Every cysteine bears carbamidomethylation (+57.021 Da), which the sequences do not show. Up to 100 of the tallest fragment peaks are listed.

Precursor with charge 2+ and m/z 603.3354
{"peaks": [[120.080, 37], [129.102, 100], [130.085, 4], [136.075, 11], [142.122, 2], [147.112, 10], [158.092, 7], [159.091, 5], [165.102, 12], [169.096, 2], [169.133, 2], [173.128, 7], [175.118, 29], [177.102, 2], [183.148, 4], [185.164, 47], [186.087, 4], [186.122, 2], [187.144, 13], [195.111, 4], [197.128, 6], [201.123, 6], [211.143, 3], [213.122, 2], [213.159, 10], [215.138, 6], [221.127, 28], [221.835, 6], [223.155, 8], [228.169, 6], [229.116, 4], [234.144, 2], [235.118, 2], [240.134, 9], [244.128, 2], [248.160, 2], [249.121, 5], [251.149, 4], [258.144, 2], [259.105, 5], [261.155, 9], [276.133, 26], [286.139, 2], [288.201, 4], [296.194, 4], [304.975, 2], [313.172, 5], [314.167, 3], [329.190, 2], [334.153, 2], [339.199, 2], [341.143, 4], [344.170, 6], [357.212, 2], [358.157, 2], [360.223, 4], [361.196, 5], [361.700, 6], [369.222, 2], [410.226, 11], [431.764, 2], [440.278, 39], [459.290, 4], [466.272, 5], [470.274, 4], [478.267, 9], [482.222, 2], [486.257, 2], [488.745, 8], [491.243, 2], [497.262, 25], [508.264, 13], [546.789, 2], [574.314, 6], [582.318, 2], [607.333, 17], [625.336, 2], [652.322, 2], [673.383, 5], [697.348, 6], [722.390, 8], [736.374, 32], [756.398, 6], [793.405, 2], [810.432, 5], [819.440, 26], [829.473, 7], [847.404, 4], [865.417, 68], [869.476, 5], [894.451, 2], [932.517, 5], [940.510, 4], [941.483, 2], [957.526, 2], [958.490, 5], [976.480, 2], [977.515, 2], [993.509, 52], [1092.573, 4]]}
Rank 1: LVKEEVFWR
Assignment confidence: 99%
Other possibilities: none
PTMs: none | Monoisotopic mass: 1204.6604 Da | Explained intensity: 44% | Backbone bonds with an ion: 8 of 8 | Species: Mus musculus
Fragment ions: 175.118 y1 +R, 361.196 y2 +W, 508.264 y3 +F, 607.333 y4 +V, 736.374 y5 +E, 865.417 y6 +E, 993.509 y7 +K, 497.262 y7++, 1092.573 y8 +V, 546.789 y8++, 213.159 b2 +LV, 158.092 y1-NH3, 344.170 y2-NH3, 847.404 y6-H2O, 976.480 y7-NH3, 488.745 y7-NH3++, 185.164 a2, 201.123 internal EV-CO, 228.169 internal VK, 229.116 internal EV, 240.134 internal KE-H2O, 258.144 internal KE, 334.153 internal FW, 339.199 internal VKE-H2O, 357.212 internal VKE, 358.157 internal EEV, 120.080 imm. F, 159.091 imm. W

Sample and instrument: The sample analysed here came from Mus musculus. Recorded for this sample: material: male germ cells; fraction: fraction 3. Enzymatic digestion was performed using trypsin. Instrument and fragmentation method: Q Exactive HF, HCD.